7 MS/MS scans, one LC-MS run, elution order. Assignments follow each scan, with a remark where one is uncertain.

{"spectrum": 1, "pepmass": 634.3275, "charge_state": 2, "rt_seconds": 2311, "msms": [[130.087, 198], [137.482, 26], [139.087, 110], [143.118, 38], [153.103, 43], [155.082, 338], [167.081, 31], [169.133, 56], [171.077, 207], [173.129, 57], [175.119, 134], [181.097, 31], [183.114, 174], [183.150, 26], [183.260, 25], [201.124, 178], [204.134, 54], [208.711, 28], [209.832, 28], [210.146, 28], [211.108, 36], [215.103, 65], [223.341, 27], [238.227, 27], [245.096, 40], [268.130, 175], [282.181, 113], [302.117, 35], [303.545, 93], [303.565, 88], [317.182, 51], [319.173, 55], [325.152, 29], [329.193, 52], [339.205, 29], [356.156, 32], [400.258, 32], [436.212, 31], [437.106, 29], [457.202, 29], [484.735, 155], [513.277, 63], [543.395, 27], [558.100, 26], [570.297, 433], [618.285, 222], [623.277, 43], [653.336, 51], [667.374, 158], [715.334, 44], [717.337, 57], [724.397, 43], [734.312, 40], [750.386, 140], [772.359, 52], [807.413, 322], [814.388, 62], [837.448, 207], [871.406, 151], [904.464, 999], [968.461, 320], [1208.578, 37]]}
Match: unknown

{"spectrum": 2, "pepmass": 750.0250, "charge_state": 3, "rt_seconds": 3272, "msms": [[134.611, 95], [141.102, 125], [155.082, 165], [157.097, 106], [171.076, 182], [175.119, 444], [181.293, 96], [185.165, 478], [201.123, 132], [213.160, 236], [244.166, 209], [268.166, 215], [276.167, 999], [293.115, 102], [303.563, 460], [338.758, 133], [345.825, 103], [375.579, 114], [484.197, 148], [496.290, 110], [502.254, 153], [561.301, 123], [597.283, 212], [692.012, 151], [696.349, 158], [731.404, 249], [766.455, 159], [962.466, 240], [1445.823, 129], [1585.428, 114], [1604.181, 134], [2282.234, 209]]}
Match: TMHNLVSENM[+15.9949]LC[+57.0215]AGILGDTR
How sure: fairly confident
Alternatives: none in contention
Cleavages seen: 8 of 19
Protein's organism: Equus caballus
Fragment annotation: y1 at 175.12 | y2 at 276.17 | b4 at 484.20 | y5 at 561.30 | b5 at 597.28 | b6 at 696.35 | y7 at 731.40 | y9 at 962.47

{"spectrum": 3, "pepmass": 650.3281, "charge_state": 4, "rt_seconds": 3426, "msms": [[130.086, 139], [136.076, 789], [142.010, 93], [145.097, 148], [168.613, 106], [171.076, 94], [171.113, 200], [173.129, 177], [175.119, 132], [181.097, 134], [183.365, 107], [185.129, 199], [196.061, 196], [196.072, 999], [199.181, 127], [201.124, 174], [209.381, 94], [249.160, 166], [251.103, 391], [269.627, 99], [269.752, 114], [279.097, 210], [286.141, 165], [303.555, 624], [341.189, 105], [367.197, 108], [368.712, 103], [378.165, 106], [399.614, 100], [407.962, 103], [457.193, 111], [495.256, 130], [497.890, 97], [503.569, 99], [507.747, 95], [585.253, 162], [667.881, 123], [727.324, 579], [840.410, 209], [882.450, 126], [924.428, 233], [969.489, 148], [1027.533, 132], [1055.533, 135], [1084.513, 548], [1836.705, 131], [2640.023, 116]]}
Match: no peptide assigned

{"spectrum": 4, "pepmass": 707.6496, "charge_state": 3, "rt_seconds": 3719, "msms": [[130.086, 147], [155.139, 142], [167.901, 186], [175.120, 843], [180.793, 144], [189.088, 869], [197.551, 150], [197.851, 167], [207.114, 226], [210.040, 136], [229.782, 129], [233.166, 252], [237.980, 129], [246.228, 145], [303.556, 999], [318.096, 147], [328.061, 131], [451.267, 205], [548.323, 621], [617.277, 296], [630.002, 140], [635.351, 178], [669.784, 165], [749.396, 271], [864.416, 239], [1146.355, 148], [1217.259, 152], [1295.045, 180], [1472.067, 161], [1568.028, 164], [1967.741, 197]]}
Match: FLGSNDEEMSFDNSPYIR
How sure: fairly confident
Alternatives: none in contention
Cleavages seen: 6 of 17
Protein's organism: Equus caballus
Fragment annotation: y1 at 175.12 | a2 at 233.17 | y3 at 451.27 | y4 at 548.32 | y5 at 635.35 | y6 at 749.40 | y7 at 864.42

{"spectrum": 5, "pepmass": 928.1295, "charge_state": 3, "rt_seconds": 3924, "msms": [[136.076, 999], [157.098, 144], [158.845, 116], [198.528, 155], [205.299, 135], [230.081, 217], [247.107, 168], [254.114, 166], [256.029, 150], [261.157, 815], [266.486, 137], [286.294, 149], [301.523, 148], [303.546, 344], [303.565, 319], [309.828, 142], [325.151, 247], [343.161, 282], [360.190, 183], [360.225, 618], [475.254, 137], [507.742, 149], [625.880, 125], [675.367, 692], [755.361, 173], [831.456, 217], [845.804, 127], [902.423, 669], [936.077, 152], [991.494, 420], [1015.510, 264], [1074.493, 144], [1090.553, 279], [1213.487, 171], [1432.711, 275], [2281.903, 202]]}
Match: GPDKDIEFIYTAPSSAVC[+57.0215]GVSLDVGGK
How sure: fairly confident
Alternatives: none in contention
Cleavages seen: 11 of 26
Fragment annotation: Y immonium at 136.08 | int(GV) at 157.10 | y3 at 261.16 | int(APSS) at 343.16 | y4 at 360.23 | y5 at 475.25 | y7 at 675.37 | b7 at 755.36 | y9 at 831.46 | b8 at 902.42 | y10 at 991.49 | b9 at 1015.51 | y11 at 1090.55 | y15 at 1432.71

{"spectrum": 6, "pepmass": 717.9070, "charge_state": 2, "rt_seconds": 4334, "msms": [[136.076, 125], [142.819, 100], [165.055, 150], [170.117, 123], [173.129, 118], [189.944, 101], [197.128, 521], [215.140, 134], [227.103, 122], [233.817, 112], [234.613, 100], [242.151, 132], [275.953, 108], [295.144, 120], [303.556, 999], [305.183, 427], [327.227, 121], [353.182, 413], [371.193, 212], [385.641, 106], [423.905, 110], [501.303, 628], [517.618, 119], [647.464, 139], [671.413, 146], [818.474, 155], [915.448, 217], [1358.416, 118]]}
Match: ELQVFFGLPVTGK
How sure: fairly confident
Alternatives: none in contention
Cleavages seen: 5 of 12
Protein's organism: Equus caballus
Fragment annotation: a2 at 215.14 | y3 at 305.18 | b3-H2O at 353.18 | b3 at 371.19 | y5 at 501.30 | y7 at 671.41 | y8 at 818.47

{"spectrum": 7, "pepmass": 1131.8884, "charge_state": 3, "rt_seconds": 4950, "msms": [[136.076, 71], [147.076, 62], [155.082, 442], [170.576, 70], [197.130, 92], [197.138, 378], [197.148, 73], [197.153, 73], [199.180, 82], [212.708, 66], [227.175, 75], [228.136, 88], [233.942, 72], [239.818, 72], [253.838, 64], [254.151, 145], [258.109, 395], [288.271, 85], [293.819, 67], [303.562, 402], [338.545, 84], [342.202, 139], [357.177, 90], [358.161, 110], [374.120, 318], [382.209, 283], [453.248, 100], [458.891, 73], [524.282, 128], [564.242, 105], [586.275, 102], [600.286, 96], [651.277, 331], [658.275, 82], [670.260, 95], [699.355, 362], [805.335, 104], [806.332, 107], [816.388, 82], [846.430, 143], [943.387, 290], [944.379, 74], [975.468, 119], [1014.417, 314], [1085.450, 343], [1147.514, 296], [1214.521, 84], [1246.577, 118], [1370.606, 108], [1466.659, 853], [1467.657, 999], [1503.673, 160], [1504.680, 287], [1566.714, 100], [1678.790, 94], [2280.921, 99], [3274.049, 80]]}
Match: ILDEEVFEGDVQELVIVPGVQAAYESC[+57.0215]EQK
How sure: confident
Alternatives: none in contention
Cleavages seen: 16 of 29
Protein's organism: Equus caballus
Fragment annotation: Y immonium at 136.08 | a2 at 199.18 | b2 at 227.18 | int(VPG) at 254.15 | b3 at 342.20 | int(VQE) at 357.18 | int(LDE) at 358.16 | int(DEE) at 374.12 | int(PGVQ) at 382.21 | int(PGVQA) at 453.25 | int(PGVQAA) at 524.28 | y4 at 564.24 | b5 at 600.29 | y5 at 651.28 | b6 at 699.36 | b7 at 846.43 | y7 at 943.39 | b8 at 975.47 | y8 at 1014.42 | y9 at 1085.45 | b10 at 1147.51 | b11 at 1246.58 | y13 at 1466.66 | y13 13C at 1467.66 | b13 at 1503.67 | b13 13C at 1504.68 | y15 at 1678.79

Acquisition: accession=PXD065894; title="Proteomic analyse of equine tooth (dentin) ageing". Taxonomy: Equus caballus. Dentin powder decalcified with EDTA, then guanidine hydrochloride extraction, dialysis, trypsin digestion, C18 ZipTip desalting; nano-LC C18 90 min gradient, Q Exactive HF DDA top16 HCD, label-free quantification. Sample details: material: dentin. The sample was digested using trypsin. Acquisition was done on Q Exactive HF.